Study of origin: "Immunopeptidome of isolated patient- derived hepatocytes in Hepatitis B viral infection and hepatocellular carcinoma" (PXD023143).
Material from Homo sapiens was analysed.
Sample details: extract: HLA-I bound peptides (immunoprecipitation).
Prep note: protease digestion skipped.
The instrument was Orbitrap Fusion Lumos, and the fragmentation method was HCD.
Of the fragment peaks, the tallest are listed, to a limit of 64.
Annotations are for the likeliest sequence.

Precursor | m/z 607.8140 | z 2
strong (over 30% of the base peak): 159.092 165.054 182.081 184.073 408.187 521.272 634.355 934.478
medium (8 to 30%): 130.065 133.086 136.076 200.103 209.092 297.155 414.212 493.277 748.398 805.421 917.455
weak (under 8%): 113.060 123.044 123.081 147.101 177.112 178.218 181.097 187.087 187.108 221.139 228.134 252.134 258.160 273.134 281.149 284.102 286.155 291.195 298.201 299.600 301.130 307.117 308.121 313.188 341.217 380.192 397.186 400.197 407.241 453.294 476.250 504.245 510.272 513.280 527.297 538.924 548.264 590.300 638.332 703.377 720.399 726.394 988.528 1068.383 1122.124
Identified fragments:
mz,ion
182.081,y1
281.149,y2
209.092,b2
408.187,b4
521.272,b5
634.355,b6
748.398,b7
934.478,b8
504.245,b5-NH3
917.455,b8-NH3
181.097,a2
252.134,a3
380.192,a4
493.277,a5
720.399,a7
200.103,int. AQ
228.134,int. LN
258.160,int. WV-CO
273.134,int. NW-CO
286.155,int. WV
297.155,int. PAQ
301.130,int. NW
313.188,int. AQL
341.217,int. LLN
400.197,int. NWV
414.212,int. LNW
513.280,int. LNWV
527.297,int. LLNW
136.076,imm(Y)
159.092,imm(W)
Potential peptides: {"[Gln->pyro-Glu]-QPAQLLNWVY": "99%"}
Formula: C59H83N13O15
Theoretical neutral mass: 1213.6132 Da
Precursor error: +0.2 ppm
Bonds covered: 7 of 9
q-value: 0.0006
From protein: Zinc finger CCHC domain-containing protein 24 (ZCCHC24, Q8N2G6)